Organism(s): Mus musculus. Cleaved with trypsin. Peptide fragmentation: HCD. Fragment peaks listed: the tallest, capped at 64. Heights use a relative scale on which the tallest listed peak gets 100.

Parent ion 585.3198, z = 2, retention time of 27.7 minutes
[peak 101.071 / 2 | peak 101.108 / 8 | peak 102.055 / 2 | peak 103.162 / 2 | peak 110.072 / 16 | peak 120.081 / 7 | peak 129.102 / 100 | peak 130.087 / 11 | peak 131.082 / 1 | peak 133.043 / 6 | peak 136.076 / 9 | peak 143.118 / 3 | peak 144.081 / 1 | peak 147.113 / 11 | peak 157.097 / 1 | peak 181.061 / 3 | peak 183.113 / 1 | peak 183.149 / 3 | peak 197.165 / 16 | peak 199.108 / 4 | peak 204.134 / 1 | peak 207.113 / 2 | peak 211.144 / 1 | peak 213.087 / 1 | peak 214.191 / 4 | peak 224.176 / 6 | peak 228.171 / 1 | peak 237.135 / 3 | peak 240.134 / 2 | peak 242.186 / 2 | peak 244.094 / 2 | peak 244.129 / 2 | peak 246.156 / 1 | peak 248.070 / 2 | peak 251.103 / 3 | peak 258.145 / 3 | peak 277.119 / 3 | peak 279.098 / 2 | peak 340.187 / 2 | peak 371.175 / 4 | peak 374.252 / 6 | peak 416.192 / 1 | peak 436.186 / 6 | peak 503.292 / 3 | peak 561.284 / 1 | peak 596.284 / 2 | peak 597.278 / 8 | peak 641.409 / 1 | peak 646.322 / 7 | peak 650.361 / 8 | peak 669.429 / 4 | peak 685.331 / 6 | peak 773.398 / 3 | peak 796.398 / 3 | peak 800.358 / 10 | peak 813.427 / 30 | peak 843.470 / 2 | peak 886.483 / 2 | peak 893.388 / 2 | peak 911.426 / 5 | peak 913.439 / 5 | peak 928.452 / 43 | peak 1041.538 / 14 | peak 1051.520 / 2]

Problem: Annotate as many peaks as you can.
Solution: 147.113 y1+, 374.252 y3+, 503.292 y4+, 650.361 y5+, 813.427 y6+, 928.452 y7+, 1041.538 y8+, 242.186 b2+, 129.102 y1-H2O+, 130.087 y1-NH3+, 911.426 y7-NH3+, 224.176 b2-H2O+, 340.187 b3-NH3+, 101.108 a1+, 214.191 a2+, 251.103 internal-DY-CO, 277.119 internal-FE, 279.098 internal-DY, 596.284 internal-YFER, 102.055 Imm-E, 120.081 Imm-F, 136.076 Imm-Y

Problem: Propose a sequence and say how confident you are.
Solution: KIDYFERAK
Confidence: 99%
Competing matches: n/a